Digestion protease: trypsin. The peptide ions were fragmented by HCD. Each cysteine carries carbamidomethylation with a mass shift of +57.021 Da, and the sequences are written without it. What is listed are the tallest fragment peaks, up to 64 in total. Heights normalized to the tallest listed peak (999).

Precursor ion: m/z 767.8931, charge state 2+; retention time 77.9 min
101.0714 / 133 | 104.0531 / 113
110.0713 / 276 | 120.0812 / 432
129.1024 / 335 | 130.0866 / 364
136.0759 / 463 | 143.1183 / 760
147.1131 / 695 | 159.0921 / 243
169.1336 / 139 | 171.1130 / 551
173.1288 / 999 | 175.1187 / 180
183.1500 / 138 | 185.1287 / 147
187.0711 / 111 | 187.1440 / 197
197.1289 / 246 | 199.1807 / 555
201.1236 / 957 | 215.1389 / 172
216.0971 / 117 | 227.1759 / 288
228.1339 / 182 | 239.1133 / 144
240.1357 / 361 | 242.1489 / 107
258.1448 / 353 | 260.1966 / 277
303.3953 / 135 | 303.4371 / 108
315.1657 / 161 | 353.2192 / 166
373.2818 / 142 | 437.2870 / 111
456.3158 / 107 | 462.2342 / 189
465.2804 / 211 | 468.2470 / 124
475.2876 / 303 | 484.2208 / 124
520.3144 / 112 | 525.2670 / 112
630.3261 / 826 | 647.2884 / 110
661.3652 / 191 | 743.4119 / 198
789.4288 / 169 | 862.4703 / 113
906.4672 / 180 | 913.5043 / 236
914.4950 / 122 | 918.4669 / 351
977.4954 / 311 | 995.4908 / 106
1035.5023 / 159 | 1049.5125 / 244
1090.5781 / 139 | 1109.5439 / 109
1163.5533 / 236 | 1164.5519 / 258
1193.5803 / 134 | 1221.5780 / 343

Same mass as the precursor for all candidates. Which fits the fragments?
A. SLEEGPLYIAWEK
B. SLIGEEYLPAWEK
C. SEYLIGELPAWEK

B, i.e. SLIGEEYLPAWEK.

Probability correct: 0.99
Fragment assignments: 129.10 [y1-H2O+], 130.09 [y1-NH3+], 136.08 [imm Y], 147.11 [y1+], 159.09 [imm W], 173.13 [a2+], 201.12 [b2+], 258.14 [y2-H2O+], 353.22 [b4-H2O+], 462.23 [y3+], 484.22 [internal PAWE], 630.33 [y5+], 743.41 [y6+], 906.47 [y7+], 1035.50 [y8+], 1164.55 [y9+], 1221.58 [y10+]
Likely also present: IITHPNFNGNTLDNDIM(+15.99)LIK, charge 3, m/z 767.06; its peaks: 227.18 [b2+], 260.20 [y2+], 373.28 [y3+], 465.28 [b4+], 520.31 [y4+], 862.47 [y7+], 977.50 [y8+], 1090.58 [y9+]